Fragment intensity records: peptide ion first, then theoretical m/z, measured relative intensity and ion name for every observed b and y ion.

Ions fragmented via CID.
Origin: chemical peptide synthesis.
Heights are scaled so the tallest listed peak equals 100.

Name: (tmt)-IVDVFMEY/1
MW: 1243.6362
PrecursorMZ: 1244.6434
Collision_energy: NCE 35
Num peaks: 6
442.323 8 b2
557.350 66 b3
656.418 42 b4
803.486 60 b5
934.527 50 b6
1063.570 100 b7

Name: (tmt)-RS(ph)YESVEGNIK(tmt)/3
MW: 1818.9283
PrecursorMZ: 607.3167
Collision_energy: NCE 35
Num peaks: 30
277.138 7 b2²⁺
302.205 1 y3²⁺
330.716 1 y4²⁺
358.670 3 b3²⁺
376.276 71 y1
386.271 3 b1
395.237 3 y5²⁺
423.191 53 b4²⁺
444.771 4 y6²⁺
466.707 17 b5²⁺
488.287 4 y7²⁺
489.360 25 y2
516.242 9 b6²⁺
552.809 4 y8²⁺
553.270 6 b2
580.763 100 b7²⁺
603.403 1 y3
634.340 3 y9²⁺
660.424 64 y4
666.295 47 b9²⁺
716.333 1 b3
717.839 1 y10²⁺
722.837 47 b10²⁺
789.467 37 y5
845.376 6 b4
888.535 11 y6
975.567 12 y7
1104.610 1 y8
1160.519 2 b7
1267.673 2 y9

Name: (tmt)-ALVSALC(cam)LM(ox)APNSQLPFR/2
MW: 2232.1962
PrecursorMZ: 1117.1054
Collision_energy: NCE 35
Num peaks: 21
414.291 25 b2
419.240 25 y3
513.360 33 b3
532.324 8 y4
600.392 25 b4
671.429 33 b5
784.513 42 b6
944.544 42 b7
958.510 100 y8
967.005 17 y17²⁺
1029.548 67 y9
1057.628 42 b8
1176.583 25 y10
1204.663 33 b9
1275.700 33 b10
1289.667 8 y11
1449.698 25 y12
1562.782 17 y13
1633.819 8 y14
1720.851 25 y15
1814.971 8 b15

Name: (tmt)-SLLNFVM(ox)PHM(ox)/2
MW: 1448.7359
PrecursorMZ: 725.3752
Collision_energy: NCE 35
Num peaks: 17
303.112 11 y2
317.202 3 b1
400.165 42 y3
430.286 4 b2
543.370 7 b3
547.200 5 y4
642.852 58 b9²⁺
646.269 4 y5
657.413 8 b4
793.337 3 y6
804.482 12 b5
903.550 41 b6
907.380 4 y7
1020.464 3 y8
1050.586 100 b7
1133.548 1 y9
1284.697 2 b9

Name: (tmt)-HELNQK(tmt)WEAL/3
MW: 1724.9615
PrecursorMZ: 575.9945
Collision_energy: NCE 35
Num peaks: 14
305.182 2 b3²⁺
362.203 7 b4²⁺
426.232 17 b5²⁺
496.272 5 b2
502.292 2 y6²⁺
518.261 12 y4
559.314 7 y7²⁺
604.861 100 b6²⁺
609.356 7 b3
697.901 54 b7²⁺
723.399 5 b4
762.422 39 b8²⁺
797.941 12 b9²⁺
875.519 5 y5

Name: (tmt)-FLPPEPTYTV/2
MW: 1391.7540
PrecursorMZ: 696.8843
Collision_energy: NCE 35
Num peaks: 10
219.134 7 y2
377.239 5 b1
382.197 3 y3
490.323 61 b2
580.298 95 y5
813.471 100 b5
903.446 51 y8
1011.571 11 b7
1016.530 3 y9
1174.635 25 b8

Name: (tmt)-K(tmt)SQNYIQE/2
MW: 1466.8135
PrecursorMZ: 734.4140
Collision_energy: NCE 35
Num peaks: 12
276.119 2 y2
389.203 1 y3
458.784 19 b4²⁺
540.316 77 b5²⁺
587.428 9 b1
596.858 75 b6²⁺
660.887 100 b7²⁺
674.460 2 b2
802.519 4 b3
916.562 7 b4
1079.625 13 b5
1192.709 25 b6

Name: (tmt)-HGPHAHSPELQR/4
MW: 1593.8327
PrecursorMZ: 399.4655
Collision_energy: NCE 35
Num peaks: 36
175.119 7 y1
184.118 4 b1²⁺
208.634 2 y3²⁺
212.629 4 b2²⁺
261.155 2 b3²⁺
289.491 8 b6³⁺
303.178 18 y2
313.167 16 y8³⁺
318.502 24 b7³⁺
321.682 100 y5²⁺
329.685 9 b4²⁺
350.853 9 b8³⁺
358.853 2 y9³⁺
365.198 29 y6²⁺
367.229 16 b1
391.204 78 y10³⁺
410.211 8 y11³⁺
416.262 40 y3
424.251 14 b2
431.561 6 b10³⁺
433.728 35 y7²⁺
469.246 30 y8²⁺
474.248 6 b11³⁺
477.249 45 b7²⁺
521.303 3 b3
525.775 2 b8²⁺
537.776 5 y9²⁺
545.304 19 y4
586.302 1 y10²⁺
590.296 9 b9²⁺
614.813 1 y11²⁺
642.357 19 y5
646.839 2 b10²⁺
658.362 3 b4
710.868 2 b11²⁺
729.389 8 y6

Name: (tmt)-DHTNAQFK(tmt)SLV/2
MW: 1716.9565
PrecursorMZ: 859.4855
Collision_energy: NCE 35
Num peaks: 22
345.197 42 b1
411.768 5 y5²⁺
448.725 2 b6²⁺
482.256 13 b2
522.259 1 b7²⁺
568.337 8 y8²⁺
583.304 7 b3
675.460 19 y4
687.391 20 y10²⁺
697.347 15 b4
700.888 63 b8²⁺
744.404 59 b9²⁺
768.384 13 b5
800.946 100 b10²⁺
822.529 18 y5
896.442 16 b6
950.587 14 y6
1021.624 17 y7
1043.511 10 b7
1135.667 22 y8
1236.715 22 y9
1373.774 39 y10

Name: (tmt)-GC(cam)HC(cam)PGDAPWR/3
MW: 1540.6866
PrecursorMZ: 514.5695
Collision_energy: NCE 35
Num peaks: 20
175.119 3 y1
292.644 13 b3²⁺
372.660 100 b4²⁺
399.698 41 y7²⁺
421.186 1 b5²⁺
447.222 6 b2
449.697 5 b6²⁺
458.251 13 y3
479.714 25 y8²⁺
507.210 21 b7²⁺
529.288 28 y4
542.729 7 b8²⁺
584.281 49 b3
591.255 1 b9²⁺
644.315 7 y5
684.295 4 b10²⁺
701.337 10 y6
744.312 23 b4
798.389 97 y7
958.420 2 y8

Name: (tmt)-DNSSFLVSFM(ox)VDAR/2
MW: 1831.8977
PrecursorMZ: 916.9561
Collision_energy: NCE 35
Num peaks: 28
345.197 26 b1
361.183 7 y3
459.240 13 b2
460.251 9 y4
527.273 2 y9²⁺
546.272 15 b3
600.808 4 y10²⁺
607.287 4 y5
633.304 22 b4
687.840 2 y12²⁺
744.861 7 y13²⁺
754.355 9 y6
780.373 48 b5
841.387 41 y7
893.457 83 b6
940.456 22 y8
992.525 100 b7
1053.540 20 y9
1079.557 26 b8
1200.608 13 y10
1226.625 11 b9
1287.640 11 y11
1373.661 11 b10
1374.672 13 y12
1472.729 9 b11
1488.715 15 y13
1587.756 65 b12
1658.793 13 b13

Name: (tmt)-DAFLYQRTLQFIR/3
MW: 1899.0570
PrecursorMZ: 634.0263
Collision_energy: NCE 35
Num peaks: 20
288.203 2 y2
345.197 12 b1
389.235 2 y6²⁺
416.234 7 b2
435.271 7 y3
467.285 2 y7²⁺
531.314 3 y8²⁺
562.309 15 b7²⁺
563.330 38 y4
612.832 17 b8²⁺
669.374 17 b9²⁺
676.387 52 b4
733.404 87 b10²⁺
742.922 10 y11²⁺
777.462 24 y6
778.441 74 y12²⁺
806.938 100 b11²⁺
839.450 15 b5
863.480 48 b12²⁺
967.509 5 b6

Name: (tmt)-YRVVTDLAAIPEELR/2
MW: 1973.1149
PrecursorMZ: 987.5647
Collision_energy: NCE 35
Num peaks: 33
288.203 7 y2
414.235 1 y7²⁺
417.246 7 y3
538.819 1 b7²⁺
549.335 4 b2
574.337 5 b8²⁺
609.856 6 b9²⁺
643.341 14 y5
648.403 3 b3
666.398 5 b10²⁺
713.401 2 y13²⁺
714.924 1 b11²⁺
747.471 1 b4
756.425 6 y6
779.446 2 b12²⁺
827.462 5 y7
843.967 3 b13²⁺
848.519 3 b5
898.499 14 y8
900.509 5 b14²⁺
963.546 87 b6
1011.583 100 y9
1076.630 2 b7
1126.610 4 y10
1147.667 4 b8
1218.704 11 b9
1227.658 5 y11
1326.726 4 y12
1331.788 22 b10
1425.795 8 y13
1557.884 6 b12
1686.926 12 b13
1800.010 5 b14